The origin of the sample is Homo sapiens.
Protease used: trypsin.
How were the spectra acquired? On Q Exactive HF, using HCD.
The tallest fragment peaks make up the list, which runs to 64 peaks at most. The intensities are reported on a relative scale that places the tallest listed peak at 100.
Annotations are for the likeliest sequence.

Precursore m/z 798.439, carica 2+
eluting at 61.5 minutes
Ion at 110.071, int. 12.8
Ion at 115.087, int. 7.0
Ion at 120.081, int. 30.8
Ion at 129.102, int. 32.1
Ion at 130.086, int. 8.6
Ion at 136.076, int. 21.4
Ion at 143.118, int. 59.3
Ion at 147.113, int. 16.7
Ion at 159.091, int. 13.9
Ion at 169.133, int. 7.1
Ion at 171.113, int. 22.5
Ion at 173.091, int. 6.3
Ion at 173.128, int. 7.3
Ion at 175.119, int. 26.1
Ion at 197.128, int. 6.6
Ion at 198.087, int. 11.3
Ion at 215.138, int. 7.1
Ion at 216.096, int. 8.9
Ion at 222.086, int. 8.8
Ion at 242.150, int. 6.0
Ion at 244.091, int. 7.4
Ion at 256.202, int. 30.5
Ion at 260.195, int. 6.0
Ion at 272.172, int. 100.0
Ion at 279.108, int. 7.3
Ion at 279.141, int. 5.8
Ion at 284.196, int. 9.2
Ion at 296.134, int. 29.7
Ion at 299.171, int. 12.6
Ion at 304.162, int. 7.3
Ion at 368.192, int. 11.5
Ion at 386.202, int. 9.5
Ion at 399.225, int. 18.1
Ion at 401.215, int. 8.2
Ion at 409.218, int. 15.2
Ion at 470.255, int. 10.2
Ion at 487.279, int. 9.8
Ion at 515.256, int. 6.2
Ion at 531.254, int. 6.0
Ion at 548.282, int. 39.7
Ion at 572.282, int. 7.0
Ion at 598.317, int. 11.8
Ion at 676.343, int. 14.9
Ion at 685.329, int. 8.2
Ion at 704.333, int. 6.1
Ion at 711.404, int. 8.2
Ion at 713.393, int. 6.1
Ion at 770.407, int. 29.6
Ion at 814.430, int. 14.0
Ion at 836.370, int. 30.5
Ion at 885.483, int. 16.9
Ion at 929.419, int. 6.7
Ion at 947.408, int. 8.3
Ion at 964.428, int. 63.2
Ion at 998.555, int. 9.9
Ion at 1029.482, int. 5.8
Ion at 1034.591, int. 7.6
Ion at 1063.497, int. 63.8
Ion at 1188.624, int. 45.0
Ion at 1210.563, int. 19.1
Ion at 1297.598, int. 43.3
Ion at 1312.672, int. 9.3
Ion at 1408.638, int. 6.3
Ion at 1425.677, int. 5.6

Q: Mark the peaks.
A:
* 175.119 = y1 +R
* 272.172 = y2 +P
* 713.393 = y7
* 814.430 = y8 +T
* 885.483 = y9 +A
* 998.555 = y10 +L
* 1312.672 = y13 +DAQ
* 171.113 = b1 +[+57.0215]-L
* 284.196 = b2 +L
* 399.225 = b3 +D
* 470.255 = b4 +A
* 598.317 = b5 +Q
* 711.404 = b6 +L
* 143.118 = a1
* 256.202 = a2
* 198.087 = int(TGG-H2O)
* 216.096 = int(TGG)

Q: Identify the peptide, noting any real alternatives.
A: {"[+57.0215]-LLDAQLATGGIVDPR": "90%"}

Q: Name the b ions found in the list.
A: b1, b2, b3, b4, b5 and b6.

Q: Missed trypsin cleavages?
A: None present.